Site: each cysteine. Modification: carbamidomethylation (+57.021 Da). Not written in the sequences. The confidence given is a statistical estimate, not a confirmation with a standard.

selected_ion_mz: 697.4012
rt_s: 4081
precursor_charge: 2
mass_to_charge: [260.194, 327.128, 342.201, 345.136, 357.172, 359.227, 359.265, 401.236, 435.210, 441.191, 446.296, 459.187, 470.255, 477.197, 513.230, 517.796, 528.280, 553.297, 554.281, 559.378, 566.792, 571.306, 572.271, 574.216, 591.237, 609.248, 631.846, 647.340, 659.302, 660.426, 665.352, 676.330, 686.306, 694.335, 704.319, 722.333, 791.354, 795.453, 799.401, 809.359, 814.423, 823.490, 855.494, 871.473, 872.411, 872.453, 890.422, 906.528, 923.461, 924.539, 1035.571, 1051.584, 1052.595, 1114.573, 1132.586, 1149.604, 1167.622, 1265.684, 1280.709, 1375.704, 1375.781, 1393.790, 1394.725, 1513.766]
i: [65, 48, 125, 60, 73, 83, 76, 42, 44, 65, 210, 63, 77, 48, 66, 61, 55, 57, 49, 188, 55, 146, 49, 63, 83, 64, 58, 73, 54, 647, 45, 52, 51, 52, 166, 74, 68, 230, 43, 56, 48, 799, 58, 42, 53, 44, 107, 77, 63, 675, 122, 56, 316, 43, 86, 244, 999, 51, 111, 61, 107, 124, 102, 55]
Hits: {"LLDQTYTLSVIK": "99%"}
Mods: none | Formula: C64H108N14O20 | Mass error: +1.0 ppm | Matched intensity: 65% | Bonds covered: 10 of 11 | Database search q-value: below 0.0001 | Precursor neutral mass: 1392.788 Da
Explained peaks:
  260.194 y2
  359.265 y3
  446.296 y4
  559.378 y5
  660.426 y6
  823.490 y7
  924.539 y8
  1052.595 y9
  1167.622 y10
  1280.709 y11
  342.201 b3
  470.255 b4
  571.306 b5
  906.528 y8-H2O
  1035.571 y9-NH3
  517.796 y9-H2O^2
  1149.604 y10-H2O
  631.846 y11-H2O^2
  553.297 b5-H2O
  554.281 b5-NH3
  1393.790 precursor
  401.236 int. TLSV

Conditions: Digested with trypsin. Which instrument? timsTOF Pro.